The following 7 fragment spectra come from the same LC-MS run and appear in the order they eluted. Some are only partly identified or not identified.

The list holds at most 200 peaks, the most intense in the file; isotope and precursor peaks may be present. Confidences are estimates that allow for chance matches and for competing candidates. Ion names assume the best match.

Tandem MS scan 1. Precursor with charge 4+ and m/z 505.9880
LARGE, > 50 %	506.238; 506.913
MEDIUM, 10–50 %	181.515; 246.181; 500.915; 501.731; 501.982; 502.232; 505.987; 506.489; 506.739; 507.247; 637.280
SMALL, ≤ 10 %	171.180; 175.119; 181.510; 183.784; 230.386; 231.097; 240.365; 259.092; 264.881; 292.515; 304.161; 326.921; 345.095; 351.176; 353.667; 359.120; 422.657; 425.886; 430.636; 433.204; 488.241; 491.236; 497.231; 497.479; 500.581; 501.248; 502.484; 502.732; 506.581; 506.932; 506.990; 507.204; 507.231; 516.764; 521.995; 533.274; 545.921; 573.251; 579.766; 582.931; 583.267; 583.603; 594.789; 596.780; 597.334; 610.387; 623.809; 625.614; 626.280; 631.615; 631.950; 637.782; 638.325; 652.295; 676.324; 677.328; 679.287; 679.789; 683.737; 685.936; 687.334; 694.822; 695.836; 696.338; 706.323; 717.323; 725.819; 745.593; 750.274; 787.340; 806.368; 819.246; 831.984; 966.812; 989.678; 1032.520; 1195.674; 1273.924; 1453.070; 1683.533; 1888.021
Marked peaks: none
Suggested sequence: not identified
Neutral mass: 2019.923 Da

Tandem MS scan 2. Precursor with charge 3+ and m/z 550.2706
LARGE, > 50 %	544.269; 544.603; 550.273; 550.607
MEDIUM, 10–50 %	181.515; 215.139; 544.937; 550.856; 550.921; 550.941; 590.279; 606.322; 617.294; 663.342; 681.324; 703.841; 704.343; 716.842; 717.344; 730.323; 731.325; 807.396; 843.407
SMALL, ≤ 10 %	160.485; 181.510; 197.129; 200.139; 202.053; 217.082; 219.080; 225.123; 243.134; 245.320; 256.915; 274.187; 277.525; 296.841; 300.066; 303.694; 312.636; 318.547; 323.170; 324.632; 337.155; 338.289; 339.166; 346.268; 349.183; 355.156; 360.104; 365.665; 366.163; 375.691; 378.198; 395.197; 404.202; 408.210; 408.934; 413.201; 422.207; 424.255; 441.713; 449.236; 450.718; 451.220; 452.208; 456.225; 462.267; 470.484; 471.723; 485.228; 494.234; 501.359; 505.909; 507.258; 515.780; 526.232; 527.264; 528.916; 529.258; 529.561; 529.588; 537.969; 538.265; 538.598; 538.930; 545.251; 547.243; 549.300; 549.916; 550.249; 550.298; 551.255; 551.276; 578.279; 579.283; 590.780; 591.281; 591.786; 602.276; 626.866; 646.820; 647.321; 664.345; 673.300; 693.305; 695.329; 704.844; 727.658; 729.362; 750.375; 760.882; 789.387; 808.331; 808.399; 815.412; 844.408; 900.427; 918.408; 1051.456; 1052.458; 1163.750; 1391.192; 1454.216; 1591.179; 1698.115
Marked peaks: {"378.198": "y4", "449.236": "y5 +A", "225.123": "y5²⁺", "578.279": "y6 +E", "693.305": "y7 +D", "808.331": "y8 +D", "1051.456": "y10 +DK", "526.232": "y10²⁺", "590.279": "y11²⁺ +K", "646.820": "y12²⁺ +I", "703.841": "y13²⁺ +N", "507.258": "y14³⁺ +L", "243.134": "b2 +EL", "918.408": "y9-H2O", "695.329": "y13-NH3²⁺", "339.166": "b3-H2O", "527.264": "b9-H2O²⁺", "215.139": "a2", "544.269": "precursor-H2O³⁺", "550.273": "precursor³⁺", "360.104": "internal DDE", "544.603": "precursor-H2O³⁺ 13C", "544.937": "precursor-H2O³⁺ 13C2", "550.607": "precursor³⁺ 13C", "550.941": "precursor³⁺ 13C2", "551.276": "precursor³⁺ 13C3", "579.283": "y6 13C", "590.780": "y11²⁺ 13C", "591.281": "y11²⁺ 13C2", "591.786": "y11²⁺ 13C3", "647.321": "y12²⁺ 13C", "704.343": "y13²⁺ 13C", "704.844": "y13²⁺ 13C2", "1052.458": "y10 13C"}
Suggested sequence: ELNIKDKDDEAGSSK (confident)
Mods: none; Monoisotopic mass: 1647.7952 Da; Neutral mass: 1647.790 Da; Order not shown by the fragments: D6-K7, G12-K15

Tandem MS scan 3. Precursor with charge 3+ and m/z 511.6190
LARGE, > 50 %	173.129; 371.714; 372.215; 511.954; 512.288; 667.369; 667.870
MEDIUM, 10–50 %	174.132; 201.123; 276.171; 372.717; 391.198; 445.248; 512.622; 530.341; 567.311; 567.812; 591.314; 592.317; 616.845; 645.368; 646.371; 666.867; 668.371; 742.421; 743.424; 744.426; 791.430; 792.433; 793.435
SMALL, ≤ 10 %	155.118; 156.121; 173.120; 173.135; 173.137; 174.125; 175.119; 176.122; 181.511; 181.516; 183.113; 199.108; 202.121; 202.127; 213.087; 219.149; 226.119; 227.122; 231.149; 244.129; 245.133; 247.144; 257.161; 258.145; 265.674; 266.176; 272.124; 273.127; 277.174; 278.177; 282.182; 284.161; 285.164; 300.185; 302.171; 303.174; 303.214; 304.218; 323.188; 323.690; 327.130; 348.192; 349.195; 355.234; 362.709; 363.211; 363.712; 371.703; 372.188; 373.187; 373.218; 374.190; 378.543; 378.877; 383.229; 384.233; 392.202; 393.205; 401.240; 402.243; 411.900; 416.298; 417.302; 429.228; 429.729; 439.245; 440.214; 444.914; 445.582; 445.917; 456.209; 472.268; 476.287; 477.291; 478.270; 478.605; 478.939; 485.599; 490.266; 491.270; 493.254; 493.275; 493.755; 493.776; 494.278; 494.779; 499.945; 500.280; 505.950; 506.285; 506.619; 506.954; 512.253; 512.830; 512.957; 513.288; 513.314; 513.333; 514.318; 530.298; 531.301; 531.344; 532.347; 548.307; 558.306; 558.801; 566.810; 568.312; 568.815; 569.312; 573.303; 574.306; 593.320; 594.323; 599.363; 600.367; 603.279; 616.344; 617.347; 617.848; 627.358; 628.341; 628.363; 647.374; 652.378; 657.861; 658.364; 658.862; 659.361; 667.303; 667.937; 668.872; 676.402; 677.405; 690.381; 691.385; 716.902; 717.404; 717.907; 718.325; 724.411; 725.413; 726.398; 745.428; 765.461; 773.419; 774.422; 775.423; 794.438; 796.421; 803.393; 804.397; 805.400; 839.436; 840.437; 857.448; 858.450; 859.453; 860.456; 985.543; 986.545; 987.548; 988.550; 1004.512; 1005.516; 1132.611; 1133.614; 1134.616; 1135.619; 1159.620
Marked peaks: none
Suggested sequence: unassigned
Neutral mass: 1531.835 Da

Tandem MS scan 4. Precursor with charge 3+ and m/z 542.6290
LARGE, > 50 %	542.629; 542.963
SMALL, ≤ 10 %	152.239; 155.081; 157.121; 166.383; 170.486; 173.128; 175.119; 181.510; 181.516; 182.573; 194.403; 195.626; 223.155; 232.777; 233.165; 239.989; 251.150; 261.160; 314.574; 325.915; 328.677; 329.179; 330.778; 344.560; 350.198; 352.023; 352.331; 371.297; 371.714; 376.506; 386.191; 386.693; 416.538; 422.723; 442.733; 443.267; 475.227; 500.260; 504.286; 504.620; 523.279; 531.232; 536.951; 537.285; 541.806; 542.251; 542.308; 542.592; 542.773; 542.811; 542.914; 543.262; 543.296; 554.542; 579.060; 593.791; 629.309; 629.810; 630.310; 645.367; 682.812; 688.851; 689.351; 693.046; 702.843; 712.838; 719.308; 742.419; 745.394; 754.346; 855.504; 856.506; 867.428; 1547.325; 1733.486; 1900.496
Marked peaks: {"175.119": "y1 +R", "645.367": "y5", "742.419": "y6 +P", "371.714": "y6²⁺", "855.504": "y7 +L", "504.286": "y12³⁺", "328.677": "b5²⁺", "386.191": "b6²⁺ +D", "442.733": "b7²⁺ +L", "754.346": "b6-NH3", "867.428": "b7-NH3", "536.951": "precursor-NH3³⁺", "542.629": "precursor³⁺", "329.179": "b5²⁺ 13C", "386.693": "b6²⁺ 13C", "504.620": "y12³⁺ 13C", "537.285": "precursor-NH3³⁺ 13C", "856.506": "y7 13C"}
Suggested sequence: DVRREDLPQITQR (probable)
Mods: none; Monoisotopic mass: 1624.8645 Da; From protein: Uncharacterized protein (CHLRE_16g651500v5, A8J9F7); Position in protein: 158-170; Protein's organism: Chlamydomonas reinhardtii; Neutral mass: 1624.865 Da; Order not shown by the fragments: V2-E5, Q9-Q12

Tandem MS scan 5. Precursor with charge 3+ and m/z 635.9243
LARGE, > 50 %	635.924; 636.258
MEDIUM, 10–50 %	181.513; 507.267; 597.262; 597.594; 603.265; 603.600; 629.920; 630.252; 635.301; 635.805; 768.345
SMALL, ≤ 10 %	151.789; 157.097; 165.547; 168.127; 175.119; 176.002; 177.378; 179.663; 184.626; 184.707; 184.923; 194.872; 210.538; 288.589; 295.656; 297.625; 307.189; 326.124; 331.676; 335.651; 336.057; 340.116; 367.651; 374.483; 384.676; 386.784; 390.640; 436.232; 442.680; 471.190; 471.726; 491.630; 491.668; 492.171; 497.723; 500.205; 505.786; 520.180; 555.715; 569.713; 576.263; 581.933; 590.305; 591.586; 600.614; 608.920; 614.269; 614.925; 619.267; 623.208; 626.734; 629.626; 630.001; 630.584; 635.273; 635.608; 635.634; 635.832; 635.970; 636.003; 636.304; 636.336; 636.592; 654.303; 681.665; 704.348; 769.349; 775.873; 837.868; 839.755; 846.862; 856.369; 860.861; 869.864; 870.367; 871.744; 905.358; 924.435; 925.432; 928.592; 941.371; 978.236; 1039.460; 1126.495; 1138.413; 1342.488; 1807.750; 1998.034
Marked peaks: none
Suggested sequence: unassigned
Neutral mass: 1904.751 Da

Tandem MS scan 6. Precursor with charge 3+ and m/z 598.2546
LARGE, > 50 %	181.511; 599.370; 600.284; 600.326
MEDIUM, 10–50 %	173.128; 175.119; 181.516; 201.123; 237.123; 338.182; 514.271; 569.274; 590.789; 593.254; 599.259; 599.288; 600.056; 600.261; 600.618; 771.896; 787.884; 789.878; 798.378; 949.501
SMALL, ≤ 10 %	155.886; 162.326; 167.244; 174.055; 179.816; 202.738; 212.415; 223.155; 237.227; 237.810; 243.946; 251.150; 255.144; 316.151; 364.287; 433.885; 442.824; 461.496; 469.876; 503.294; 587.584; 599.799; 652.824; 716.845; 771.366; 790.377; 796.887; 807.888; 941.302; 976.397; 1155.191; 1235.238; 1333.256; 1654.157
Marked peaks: none
Suggested sequence: no reliable match
Neutral mass: 1791.742 Da

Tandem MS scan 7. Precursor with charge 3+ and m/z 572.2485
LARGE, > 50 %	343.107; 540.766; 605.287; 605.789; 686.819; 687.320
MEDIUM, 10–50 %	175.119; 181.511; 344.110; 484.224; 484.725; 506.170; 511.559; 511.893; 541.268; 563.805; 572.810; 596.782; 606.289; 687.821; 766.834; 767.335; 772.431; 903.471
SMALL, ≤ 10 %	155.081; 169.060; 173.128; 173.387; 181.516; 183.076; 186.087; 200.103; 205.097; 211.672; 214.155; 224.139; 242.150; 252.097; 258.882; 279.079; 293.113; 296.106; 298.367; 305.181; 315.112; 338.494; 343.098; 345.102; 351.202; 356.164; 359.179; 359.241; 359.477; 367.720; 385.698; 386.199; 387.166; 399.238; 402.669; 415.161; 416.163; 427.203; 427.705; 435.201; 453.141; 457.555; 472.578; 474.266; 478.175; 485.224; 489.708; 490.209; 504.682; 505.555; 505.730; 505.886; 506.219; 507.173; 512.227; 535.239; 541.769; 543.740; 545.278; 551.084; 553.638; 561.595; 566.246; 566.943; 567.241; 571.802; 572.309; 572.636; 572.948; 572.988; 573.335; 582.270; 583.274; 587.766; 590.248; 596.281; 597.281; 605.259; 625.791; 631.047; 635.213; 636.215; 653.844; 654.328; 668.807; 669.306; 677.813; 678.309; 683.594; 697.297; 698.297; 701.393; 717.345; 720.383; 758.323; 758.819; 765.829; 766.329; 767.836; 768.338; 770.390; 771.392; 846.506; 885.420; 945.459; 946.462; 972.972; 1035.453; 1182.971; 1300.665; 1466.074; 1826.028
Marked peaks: none
Suggested sequence: unassigned
Neutral mass: 1713.724 Da

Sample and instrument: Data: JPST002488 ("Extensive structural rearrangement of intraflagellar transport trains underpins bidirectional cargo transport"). Organism: Chlamydomonas reinhardtii. The study determines the structure of retrograde intraflagellar transport trains in Chlamydomonas cilia using cryo-electron tomography and in situ cross-linking mass spectrometry. Cilia from a temperature-sensitive dynein-2 mutant, shifted to the restrictive temperature to enrich retrograde trains, were cross-linked with DSSO during deciliation. Size-exclusion fractions of the digest were analysed by LC-MS in two independent preparations. Conditions of this sample: strain: CC-4422 (dhc1b-3, mt+); genotype: dhc1b-3 temperature-sensitive dynein-2 heavy chain mutant; material: cilia; treatment: 34 °C for 10 hours, in situ DSSO cross-linking; medium: Tris-acetate-phosphate (TAP); extract: DSSO cross-linked peptides, size exclusion chromatography fraction; fraction: SEC B12. Protein digestion was performed with trypsin. Instrument = Orbitrap Eclipse.